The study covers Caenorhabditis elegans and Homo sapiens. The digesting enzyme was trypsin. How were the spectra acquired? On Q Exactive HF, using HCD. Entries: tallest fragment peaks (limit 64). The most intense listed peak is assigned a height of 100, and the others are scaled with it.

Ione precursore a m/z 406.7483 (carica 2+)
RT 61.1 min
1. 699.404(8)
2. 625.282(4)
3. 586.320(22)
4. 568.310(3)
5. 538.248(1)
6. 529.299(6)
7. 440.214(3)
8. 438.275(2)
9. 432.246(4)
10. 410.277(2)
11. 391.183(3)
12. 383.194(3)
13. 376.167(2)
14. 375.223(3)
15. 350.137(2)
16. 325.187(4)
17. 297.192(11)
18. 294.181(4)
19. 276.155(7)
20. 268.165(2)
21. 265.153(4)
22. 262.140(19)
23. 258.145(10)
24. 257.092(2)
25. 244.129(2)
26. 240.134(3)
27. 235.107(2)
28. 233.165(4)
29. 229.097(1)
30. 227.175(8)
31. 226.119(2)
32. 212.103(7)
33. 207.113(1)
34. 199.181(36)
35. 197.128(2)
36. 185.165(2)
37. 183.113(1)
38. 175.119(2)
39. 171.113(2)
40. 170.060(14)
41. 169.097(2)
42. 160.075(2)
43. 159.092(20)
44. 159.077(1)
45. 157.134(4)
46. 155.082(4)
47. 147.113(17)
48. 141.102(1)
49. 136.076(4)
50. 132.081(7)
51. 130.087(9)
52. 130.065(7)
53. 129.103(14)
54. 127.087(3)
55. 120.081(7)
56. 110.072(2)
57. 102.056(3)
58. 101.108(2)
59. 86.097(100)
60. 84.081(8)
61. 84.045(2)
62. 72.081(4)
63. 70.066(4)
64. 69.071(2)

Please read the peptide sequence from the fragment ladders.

Given a precursor m/z of 406.7483 and a charge of 2+, the neutral mass equals 811.482 Da.

y-ion series, C-terminus onward, starting at 19.018 (water plus a proton):
y1 147.113: +128.095 = K
y2 262.140: +115.027 = maybe D
y3 375.223: +113.083 = L/I
y4 432.246: +57.023 = G
y5 529.299: +97.053 = P
y6 586.320: +57.021 = G
y7 699.404: +113.084 = L/I
From the last y ion to the whole peptide (MH+): 113.09 = L/I

b ladder as read from the N-terminus, with a proton (1.007) as the base:
b2 227.175: +226.168 = maybe L/I + L/I
b(n) 438.275: +211.100 = possibly N + P (order not shown)
Subtract the last b ion from the whole peptide (MH+, less water): 356.20 = an unresolved gap

Together the steps give LLGPGL[gap 115.027]K, with each open stretch written as its mass. Read L as L or I.

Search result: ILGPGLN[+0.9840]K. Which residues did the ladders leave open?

115.027 = N[+0.9840] (calculated 115.027)
Whole peptide: calculated 811.480 Da, measured 811.482.

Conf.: high
Annotated peaks: {"y1": 147.113, "y2": 262.140, "y3": 375.223, "y4": 432.246, "y5": 529.299, "y5++": 265.153, "y6": 586.320, "y7": 699.404, "b2": 227.175, "b5": 438.275, "y1-H2O": 129.103, "y1-NH3": 130.087, "y2-H2O": 244.129, "a2": 199.181, "a5": 410.277, "internal GP-CO": 127.087, "internal GP": 155.082, "internal LG": 171.113, "internal GPG": 212.103, "internal LGP": 268.165, "internal LGPG": 325.187, "internal PGLN[+0.9840]": 383.194, "imm P": 70.066, "imm K-NH3": 84.081, "imm L/I": 86.097, "imm K": 101.108}